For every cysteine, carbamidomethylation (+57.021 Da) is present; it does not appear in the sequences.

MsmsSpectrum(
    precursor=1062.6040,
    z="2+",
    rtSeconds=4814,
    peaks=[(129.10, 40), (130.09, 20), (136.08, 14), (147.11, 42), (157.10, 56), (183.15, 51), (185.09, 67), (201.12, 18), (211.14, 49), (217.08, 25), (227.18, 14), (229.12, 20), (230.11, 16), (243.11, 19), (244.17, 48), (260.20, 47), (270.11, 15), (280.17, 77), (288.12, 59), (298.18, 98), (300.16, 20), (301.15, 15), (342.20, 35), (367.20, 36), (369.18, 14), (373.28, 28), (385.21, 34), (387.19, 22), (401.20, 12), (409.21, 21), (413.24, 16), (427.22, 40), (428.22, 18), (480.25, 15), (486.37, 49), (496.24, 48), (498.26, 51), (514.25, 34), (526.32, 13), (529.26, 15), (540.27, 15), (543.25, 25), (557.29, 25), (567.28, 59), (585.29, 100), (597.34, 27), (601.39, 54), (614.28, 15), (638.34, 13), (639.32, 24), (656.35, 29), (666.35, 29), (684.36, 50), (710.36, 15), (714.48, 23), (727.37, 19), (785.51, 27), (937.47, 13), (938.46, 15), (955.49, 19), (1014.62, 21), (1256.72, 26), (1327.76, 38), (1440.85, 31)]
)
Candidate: SPLSEAVLANQTQAIDLLLK [very strong, 99%]
Formula: C94H162N24O31; Mass error: +4.5 ppm; Bonds covered: 16 of 19; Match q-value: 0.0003; Source protein: Ankyrin repeat protein (TDE_2693, Q73J83); Protein positions: 687-706; Protein's organism: Treponema denticola; Order not fixed by the main ion series: S1-P2, N10-Q11, T12-Q13
Fragment annotation: 129.10 = y1-H2O; 130.09 = y1-NH3; 147.11 = y1; 157.10 = a2; 183.15 = PL-CO internal; 185.09 = b2; 201.12 = LS internal; 211.14 = PL internal; 217.08 = SE internal; 227.18 = LL internal; 229.12 = ID internal; 230.11 = QT internal; 243.11 = NQ internal; 260.20 = y2; 270.11 = SEA-H2O internal; 280.17 = b3-H2O; 288.12 = SEA internal; 298.18 = b3; 300.16 = EAV internal; 301.15 = TQA internal; 342.20 = IDL internal; 367.20 = b4-H2O; 373.28 = y3; 385.21 = b4; 387.19 = SEAV internal; 401.20 = LSEA internal; 413.24 = EAVL internal; 427.22 = PLSE internal; 486.37 = y4; 496.24 = b5-H2O; 498.26 = PLSEA internal; 514.25 = b5; 557.29 = a6; 567.28 = b6-H2O; 585.29 = b6; 601.39 = y5; 666.35 = b7-H2O; 684.36 = b7; 714.48 = y6; 785.51 = y7; 1014.62 = y9; 1256.72 = y11; 1327.76 = y12; 1440.85 = y13

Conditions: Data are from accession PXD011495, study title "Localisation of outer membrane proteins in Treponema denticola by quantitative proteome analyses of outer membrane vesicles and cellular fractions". This one is from Treponema denticola ATCC 35405. Sample conditions: strain: ATCC 35405. Digestion of the proteins employed trypsin. Instrument: Q Exactive; fragmentation: HCD.